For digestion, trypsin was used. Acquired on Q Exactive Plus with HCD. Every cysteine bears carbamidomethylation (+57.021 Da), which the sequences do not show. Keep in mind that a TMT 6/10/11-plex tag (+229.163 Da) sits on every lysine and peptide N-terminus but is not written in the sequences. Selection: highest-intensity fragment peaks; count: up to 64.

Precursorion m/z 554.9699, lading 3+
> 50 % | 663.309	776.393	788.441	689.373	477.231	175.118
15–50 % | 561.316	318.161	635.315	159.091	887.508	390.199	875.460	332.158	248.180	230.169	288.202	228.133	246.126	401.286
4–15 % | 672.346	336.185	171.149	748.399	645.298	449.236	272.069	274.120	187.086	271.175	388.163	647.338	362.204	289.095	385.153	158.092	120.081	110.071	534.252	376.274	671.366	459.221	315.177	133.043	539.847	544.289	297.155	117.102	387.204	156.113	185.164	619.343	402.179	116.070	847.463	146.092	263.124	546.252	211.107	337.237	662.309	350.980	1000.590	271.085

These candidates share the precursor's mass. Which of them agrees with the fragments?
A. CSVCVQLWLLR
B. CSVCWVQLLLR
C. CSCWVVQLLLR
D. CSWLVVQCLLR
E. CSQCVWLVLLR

Candidate D. Matched b and y ions by option: 5 for A, 5 for B, 5 for C, 13 for D and 5 for E.

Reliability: very high
Matched peaks:
ion	m/z
imm. C(cam)	133.043
y1-NH3	158.092
imm. W	159.091
y1	175.118
internal VQ	228.133
whole tag	230.169
internal CL-CO	246.126
y2-NH3	271.175
internal CL	274.120
y2	288.202
internal QC	289.095
a1	362.204
internal SWL	387.204
internal VQC	388.163
b1	390.199
y3	401.286
internal QCL	402.179
a2	449.236
b2-H2O	459.221
b2	477.231
y4-NH3	544.289
y4	561.316
a3	635.315
b3-H2O	645.298
b3	663.309
y5-NH3	672.346
y5	689.373
a4	748.399
b4	776.393
y6	788.441
a5	847.463
b5	875.460
y7	887.508
y8	1000.590